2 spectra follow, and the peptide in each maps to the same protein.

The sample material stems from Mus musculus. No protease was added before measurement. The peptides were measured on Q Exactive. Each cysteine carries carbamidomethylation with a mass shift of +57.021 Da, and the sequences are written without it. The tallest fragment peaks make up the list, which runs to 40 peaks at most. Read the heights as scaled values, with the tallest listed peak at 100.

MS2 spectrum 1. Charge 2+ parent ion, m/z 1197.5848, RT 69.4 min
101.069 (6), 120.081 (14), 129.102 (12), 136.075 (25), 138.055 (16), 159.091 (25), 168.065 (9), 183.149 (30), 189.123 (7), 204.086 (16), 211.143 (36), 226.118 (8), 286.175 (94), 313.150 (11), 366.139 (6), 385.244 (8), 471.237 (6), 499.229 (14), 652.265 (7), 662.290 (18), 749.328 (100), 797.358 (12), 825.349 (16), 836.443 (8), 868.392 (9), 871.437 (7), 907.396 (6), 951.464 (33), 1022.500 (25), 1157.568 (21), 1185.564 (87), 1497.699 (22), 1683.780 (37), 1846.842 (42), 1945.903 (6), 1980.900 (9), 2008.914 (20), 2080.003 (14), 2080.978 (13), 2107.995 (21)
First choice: RQFYQLDAYPSGAWYYVPLG
Match confidence: 0.99
Also possible: none
Ions assigned:
ion	m/z
imm. Q	101.069
imm. F	120.081
imm. Y	136.075
imm. W	159.091
internal-PL-CO	183.149
y2	189.123
internal-PL	211.143
y3	286.175
internal-PSGA	313.150
y4	385.244
internal-PSGAW	499.229
internal-PSGAWY	662.290
b6	836.443
b7	951.464
b8	1022.500
a9	1157.568
b9	1185.564
b13	1497.699
b14	1683.780
b15	1846.842
y17-NH3	1945.903

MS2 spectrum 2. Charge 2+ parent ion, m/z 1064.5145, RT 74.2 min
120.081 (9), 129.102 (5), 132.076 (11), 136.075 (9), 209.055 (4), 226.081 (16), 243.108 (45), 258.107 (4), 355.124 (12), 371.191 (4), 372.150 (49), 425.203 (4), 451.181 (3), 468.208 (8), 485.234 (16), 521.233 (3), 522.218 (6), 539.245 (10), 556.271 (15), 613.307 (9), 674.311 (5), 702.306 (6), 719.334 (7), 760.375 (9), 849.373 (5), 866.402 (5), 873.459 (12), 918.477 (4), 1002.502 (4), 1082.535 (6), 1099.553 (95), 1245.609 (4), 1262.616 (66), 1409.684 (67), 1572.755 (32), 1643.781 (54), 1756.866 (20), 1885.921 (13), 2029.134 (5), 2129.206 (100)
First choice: NQELAYFYPELFRQFY
Match confidence: 0.99
Also possible: none
Ions assigned:
ion	m/z
imm. F	120.081
imm. Y	136.075
b2-NH3	226.081
b2	243.108
internal-QE	258.107
b3-NH3	355.124
internal-QEL	371.191
b3	372.150
b4-NH3	468.208
b4	485.234
b5-NH3	539.245
b5	556.271
y4	613.307
b6-NH3	702.306
b6	719.334
y5	760.375
b7-NH3	849.373
b7	866.402
y6	873.459
y7	1002.502
y8-NH3	1082.535
y8	1099.553
y9	1262.616
y10	1409.684
y11	1572.755
y12	1643.781
y13	1756.866
y14	1885.921

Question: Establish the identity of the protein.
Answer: Alpha-S1-casein (CSN1S1, P02662, Bos taurus).

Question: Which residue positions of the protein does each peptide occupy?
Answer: NQELAYFYPELFRQFY (154-169), RQFYQLDAYPSGAWYYVPLG (166-185).

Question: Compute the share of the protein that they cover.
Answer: 32 of its 214 residues (15%).